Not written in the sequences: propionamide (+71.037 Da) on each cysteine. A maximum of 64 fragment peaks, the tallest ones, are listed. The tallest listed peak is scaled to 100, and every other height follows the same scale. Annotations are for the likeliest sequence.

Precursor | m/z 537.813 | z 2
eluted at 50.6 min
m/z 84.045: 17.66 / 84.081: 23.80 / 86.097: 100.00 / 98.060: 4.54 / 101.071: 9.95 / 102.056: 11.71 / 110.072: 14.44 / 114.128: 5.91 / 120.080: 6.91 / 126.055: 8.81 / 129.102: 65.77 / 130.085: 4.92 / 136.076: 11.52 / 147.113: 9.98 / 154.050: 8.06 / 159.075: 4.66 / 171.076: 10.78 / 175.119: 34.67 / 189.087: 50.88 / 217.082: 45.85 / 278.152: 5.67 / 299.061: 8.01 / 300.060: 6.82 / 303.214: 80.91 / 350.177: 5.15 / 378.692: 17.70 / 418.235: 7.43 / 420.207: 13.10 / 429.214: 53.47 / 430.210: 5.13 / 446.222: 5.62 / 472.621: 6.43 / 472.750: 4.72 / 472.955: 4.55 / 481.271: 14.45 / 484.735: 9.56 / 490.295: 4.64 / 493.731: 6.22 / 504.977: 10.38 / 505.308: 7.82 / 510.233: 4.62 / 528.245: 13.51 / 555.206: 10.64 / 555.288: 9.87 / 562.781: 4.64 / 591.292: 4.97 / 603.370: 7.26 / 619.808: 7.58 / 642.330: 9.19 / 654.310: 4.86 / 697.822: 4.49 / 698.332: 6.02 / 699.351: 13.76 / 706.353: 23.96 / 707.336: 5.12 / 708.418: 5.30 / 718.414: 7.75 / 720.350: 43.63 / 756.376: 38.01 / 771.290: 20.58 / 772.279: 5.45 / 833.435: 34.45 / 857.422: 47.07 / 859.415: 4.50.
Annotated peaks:
mz,ion
175.119,y1 +R
490.295,y4 +TTI
718.414,y6 +DL
833.435,y7 +D
481.271,y8²⁺ +K
472.750,y8-NH3²⁺
84.081,imm. K-NH3
86.097,imm. L/I
Match: IKDDLTTIR
Confidence: secure, 99%
Modifications: none
Molecular formula: C46H83N13O16
Calculated mass: 1073.6081 Da
Cleavages seen: 5 of 8
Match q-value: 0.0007
Organism: Homo sapiens

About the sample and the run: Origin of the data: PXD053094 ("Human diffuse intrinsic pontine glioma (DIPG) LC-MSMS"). Taxonomy: Homo sapiens. Whole-cell lysates of DIPG cells immunoprecipitated with anti-Flag affinity gel, eluates run on SDS-PAGE, Coomassie-stained bands excised, in-gel digested and analysed by LC-MS/MS on a Q Exactive HF; database search against human UniProt at 1% FDR. Experimental condition: material: anti-Flag immunoprecipitate from whole-cell lysate; extract: Flag affinity pull-down, SDS-PAGE gel bands. Enzyme used for proteolysis: trypsin. The mass spectrometer used was Q Exactive HF, with HCD as the fragmentation method.